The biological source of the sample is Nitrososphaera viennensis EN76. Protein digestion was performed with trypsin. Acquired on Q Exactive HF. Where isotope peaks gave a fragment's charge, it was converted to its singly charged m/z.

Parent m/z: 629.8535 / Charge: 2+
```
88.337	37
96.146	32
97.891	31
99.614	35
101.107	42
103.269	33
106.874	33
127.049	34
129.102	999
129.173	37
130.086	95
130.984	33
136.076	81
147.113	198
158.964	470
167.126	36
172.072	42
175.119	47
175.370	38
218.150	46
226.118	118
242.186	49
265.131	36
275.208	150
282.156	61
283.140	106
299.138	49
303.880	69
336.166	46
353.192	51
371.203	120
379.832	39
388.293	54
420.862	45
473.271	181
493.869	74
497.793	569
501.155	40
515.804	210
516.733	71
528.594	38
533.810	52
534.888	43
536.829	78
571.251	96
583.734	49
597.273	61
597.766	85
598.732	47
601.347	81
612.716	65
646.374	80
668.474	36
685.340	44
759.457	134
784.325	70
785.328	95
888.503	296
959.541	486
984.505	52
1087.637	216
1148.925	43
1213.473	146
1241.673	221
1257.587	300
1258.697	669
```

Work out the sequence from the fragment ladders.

The precursor appears at m/z 629.8535 with charge 2+; its neutral mass is 1257.692 Da.

y ladder, read from the C-terminal end, beginning with water plus a proton (19.018):
y1 147.113: +128.095 = K
y2 275.208: +128.095 = K
y3 388.293: +113.085 = L/I
y5 646.374: +258.081 = possibly E + E
y6 759.457: +113.083 = L/I
y7 888.503: +129.046 = E
y8 959.541: +71.038 = A
y9 1087.637: +128.096 = K
Remainder from the last y ion to MH+: 171.06 = a gap (could be G + N, in either order)

We read the b series from the N-terminus, starting from a proton (1.007):
b2 172.072: +171.065 = a gap (could be G + N, in either order)
b4 371.203: +199.131 = a gap (could be A + K, in either order)
b? 984.505: +613.302 = a stretch of undetermined residues
Last b ion to MH+ minus water: 256.18 = possibly K + K

Partial sequence: [gap 171.065]KAEL[gap 258.081]LKK. Each L may be isoleucine.

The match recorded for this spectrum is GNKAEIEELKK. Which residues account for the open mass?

171.065: GN, 171.064 by calculation
258.081: EE, 258.085 by calculation
The whole peptide comes to 1257.693 Da, against 1257.692 measured.

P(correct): 99%
Ions assigned: 147.113 -> y1 | 275.208 -> y2 | 388.293 -> y3 | 646.374 -> y5 | 759.457 -> y6 | 888.503 -> y7 | 959.541 -> y8 | 1087.637 -> y9 | 601.347 -> y10++ | 172.072 -> b2 | 371.203 -> b4 | 984.505 -> b9 | 129.102 -> y1-H2O | 130.086 -> y1-NH3 | 282.156 -> b3-H2O | 283.140 -> b3-NH3 | 353.192 -> b4-H2O | 1258.697 -> prec | 101.107 -> immonium K